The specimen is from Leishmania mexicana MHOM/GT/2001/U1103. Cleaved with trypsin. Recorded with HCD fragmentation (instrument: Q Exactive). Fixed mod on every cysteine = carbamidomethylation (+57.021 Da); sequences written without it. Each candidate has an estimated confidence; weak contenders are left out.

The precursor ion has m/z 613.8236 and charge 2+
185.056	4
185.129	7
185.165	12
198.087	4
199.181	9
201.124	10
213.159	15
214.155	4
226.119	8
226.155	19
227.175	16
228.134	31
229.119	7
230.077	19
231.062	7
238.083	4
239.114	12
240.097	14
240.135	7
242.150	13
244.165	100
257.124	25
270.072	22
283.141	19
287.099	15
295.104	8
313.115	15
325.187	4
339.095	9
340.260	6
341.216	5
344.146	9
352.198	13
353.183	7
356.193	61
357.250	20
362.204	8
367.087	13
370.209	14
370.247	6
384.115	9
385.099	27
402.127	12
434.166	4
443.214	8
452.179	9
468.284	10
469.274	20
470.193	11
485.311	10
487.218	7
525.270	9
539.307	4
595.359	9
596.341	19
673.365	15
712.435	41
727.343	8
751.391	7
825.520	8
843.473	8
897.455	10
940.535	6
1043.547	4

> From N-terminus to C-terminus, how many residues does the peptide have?
Peptide length = 11 residues.

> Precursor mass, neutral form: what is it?
A neutral mass of 1225.633 Da follows from (m/z − 1.00728) × 2.

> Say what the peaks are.
y2: 244.165
y3: 357.250
y4: 485.311
y6: 712.435
y7: 825.520
b3: 287.099
b4: 402.127
y2-H2O: 226.155
y4-NH3: 468.284
y5-NH3: 596.341
b3-NH3: 270.072
b4-H2O: 384.115
b4-NH3: 385.099
int(IVQ): 341.216
int(DDI): 344.146
int(VQQ): 356.193
int(QQL): 370.209
int(DDIV): 443.214
int(IVQQ): 469.274

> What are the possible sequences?
GNDDIVQQLPK
Estimated confidence: 0.99